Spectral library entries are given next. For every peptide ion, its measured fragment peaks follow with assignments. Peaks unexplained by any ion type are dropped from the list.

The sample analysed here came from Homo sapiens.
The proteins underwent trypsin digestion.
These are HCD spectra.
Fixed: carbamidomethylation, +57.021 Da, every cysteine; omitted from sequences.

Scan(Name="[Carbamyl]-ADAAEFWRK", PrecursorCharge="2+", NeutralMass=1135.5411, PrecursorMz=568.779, peak_list=[(84.045, 0.152, "immonium E-H2O"), (84.081, 0.456, "immonium K-NH3"), (87.056, 0.242, "a1"), (102.055, 0.124, "immonium E"), (115.050, 0.643, "b1"), (115.087, 0.270, "int AA-CO"), (120.081, 0.389, "immonium F"), (129.103, 0.691, "y1-H2O"), (130.086, 0.249, "y1-NH3"), (143.082, 0.191, "int AA"), (147.113, 0.487, "y1"), (159.077, 0.148, "int DA-CO"), (159.091, 0.097, "immonium W"), (187.071, 0.255, "int DA"), (201.088, 0.076, "int AE"), (230.077, 0.792, "b2"), (258.109, 0.248, "int DAA"), (273.120, 0.271, "a3"), (301.114, 0.849, "b3"), (303.214, 0.128, "y2"), (372.152, 0.266, "b4"), (383.207, 0.057, "y5^2"), (418.725, 0.269, "y6^2"), (454.242, 0.392, "y7^2"), (489.294, 0.267, "y3"), (511.759, 0.181, "y8^2"), (559.770, 0.071, "parent-H2O^2"), (560.264, 0.132, "parent-NH3^2"), (636.362, 0.693, "y4"), (747.397, 0.070, "y5-H2O"), (765.404, 1.000, "y5"), (836.441, 0.796, "y6"), (890.459, 0.067, "y7-NH3"), (907.474, 0.241, "y7"), (1022.502, 0.134, "y8")])
Confidence: 99%

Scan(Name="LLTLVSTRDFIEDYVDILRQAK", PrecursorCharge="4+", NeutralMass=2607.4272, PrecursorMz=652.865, peak_list=[(187.144, 0.472, "int LT-CO"), (199.181, 0.947, "a2"), (215.139, 0.264, "int LT"), (227.175, 0.358, "b2"), (310.213, 0.193, "b3-H2O"), (328.223, 0.135, "b3"), (364.743, 0.157, "y6^2"), (422.256, 0.049, "y7^2"), (471.790, 0.066, "y8^2"), (502.311, 0.062, "y4"), (553.323, 0.219, "y9^2"), (610.830, 0.049, "y10^2"), (615.396, 0.170, "y5"), (648.362, 0.087, "parent-H2O^4"), (648.614, 0.070, "parent-NH3^4"), (723.379, 0.265, "y18^3"), (723.718, 0.510, "y18^3 13C"), (728.485, 0.225, "y6"), (761.079, 0.317, "y19^3"), (794.761, 1.000, "y20^3"), (832.458, 0.167, "y21^3"), (843.506, 0.975, "y7"), (942.575, 0.330, "y8"), (1035.037, 0.146, "y17^2"), (1035.537, 0.248, "y17^2 13C"), (1084.566, 0.222, "y18^2"), (1105.636, 0.068, "y9"), (1220.665, 0.187, "y10")])
Confidence: 99%

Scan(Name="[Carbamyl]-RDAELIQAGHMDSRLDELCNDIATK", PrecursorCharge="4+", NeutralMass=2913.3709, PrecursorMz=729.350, peak_list=[(230.149, 0.075, "y2-H2O"), (248.161, 0.314, "y2"), (319.197, 0.247, "y3"), (371.198, 0.105, "b6^2"), (432.281, 0.324, "y4"), (515.221, 0.264, "b4"), (567.785, 0.113, "b10^2"), (611.277, 0.095, "b5-NH3"), (617.967, 0.108, "b16^3"), (628.305, 1.000, "b5"), (639.962, 0.073, "y16^3"), (640.298, 0.128, "y16^3 13C"), (660.975, 0.077, "b17^3"), (690.821, 0.216, "b12^2"), (713.398, 0.106, "a6"), (724.851, 0.101, "parent-H2O^4"), (725.098, 0.279, "parent-NH3^4"), (725.345, 0.418, "parent-NH3^4 13C"), (725.595, 0.379, "parent-NH3^4 13C2"), (741.390, 0.530, "b6"), (767.879, 0.368, "y13^2"), (821.375, 0.090, "y7"), (825.395, 0.112, "y14^2"), (828.373, 0.388, "b21^3"), (852.417, 0.076, "b7-NH3"), (869.448, 0.223, "b7"), (890.914, 0.223, "y15^2"), (891.416, 0.284, "y15^2 13C"), (940.484, 0.128, "b8"), (959.442, 0.101, "y16^2"), (980.474, 0.111, "b9-NH3"), (987.958, 0.218, "y17^2"), (988.456, 0.300, "y17^2 13C"), (997.510, 0.300, "b9"), (1023.476, 0.284, "y18^2"), (1063.505, 0.133, "y9"), (1087.506, 0.115, "y19^2")])
Confidence: 99%

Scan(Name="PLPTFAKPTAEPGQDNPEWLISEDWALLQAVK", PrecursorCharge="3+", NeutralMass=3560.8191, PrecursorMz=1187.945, peak_list=[(317.219, 0.115, "y3"), (399.188, 0.106, "int PTAE"), (413.182, 0.112, "int PEW"), (417.218, 0.084, "int PTFA"), (445.279, 0.112, "y4"), (512.208, 0.070, "int PGQDN"), (545.310, 0.058, "int PTFAK"), (558.360, 0.198, "y5"), (627.353, 0.066, "b6"), (671.442, 0.110, "y6"), (742.479, 0.098, "y7"), (755.449, 0.125, "b7"), (928.565, 0.081, "y8"), (945.976, 0.115, "b18^2"), (949.500, 0.065, "y16^2"), (1043.572, 0.277, "y9"), (1153.637, 0.427, "b11"), (1172.633, 0.295, "y10"), (1205.093, 0.122, "y21^2"), (1259.670, 1.000, "y11"), (1372.751, 0.742, "y12"), (1485.835, 0.422, "y13"), (1664.843, 0.402, "b16"), (1671.924, 0.292, "y14")])
Confidence: 99%

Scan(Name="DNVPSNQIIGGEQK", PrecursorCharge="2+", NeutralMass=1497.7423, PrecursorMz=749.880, peak_list=[(129.103, 0.168, "y1-H2O"), (147.112, 0.176, "y1"), (185.092, 0.032, "int PS"), (202.083, 0.043, "a2"), (212.067, 0.113, "b2-H2O"), (213.051, 0.097, "b2-NH3"), (230.077, 1.000, "b2"), (275.173, 0.038, "y2"), (299.137, 0.028, "int PSN"), (329.148, 0.060, "b3"), (427.195, 0.113, "int PSNQ"), (518.257, 0.308, "y5"), (540.280, 0.107, "int PSNQI"), (585.809, 0.428, "y11^2"), (631.338, 0.260, "y6"), (744.425, 0.167, "y7"), (872.481, 0.041, "y8"), (1073.544, 0.051, "y10"), (1170.609, 0.786, "y11")])
Confidence: 99%

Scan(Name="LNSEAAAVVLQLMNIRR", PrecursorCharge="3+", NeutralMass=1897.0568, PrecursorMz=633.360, peak_list=[(175.119, 0.098, "y1"), (200.140, 0.063, "a2"), (211.108, 0.105, "b2-NH3"), (217.083, 0.048, "int SE"), (228.134, 0.197, "b2"), (288.119, 0.028, "int SEA"), (444.204, 0.027, "b4"), (571.847, 0.079, "y9^2"), (621.377, 0.112, "y10^2"), (656.899, 0.242, "y11^2"), (692.417, 0.403, "y12^2"), (727.936, 0.672, "y13^2"), (792.456, 0.234, "y14^2"), (835.972, 1.000, "y15^2"), (883.994, 0.050, "y16-H2O^2"), (884.487, 0.143, "y16-NH3^2"), (892.994, 0.318, "y16^2"), (913.506, 0.058, "y7-NH3"), (1026.591, 0.083, "y8-NH3"), (1125.664, 0.090, "y9-NH3")])
Confidence: 99%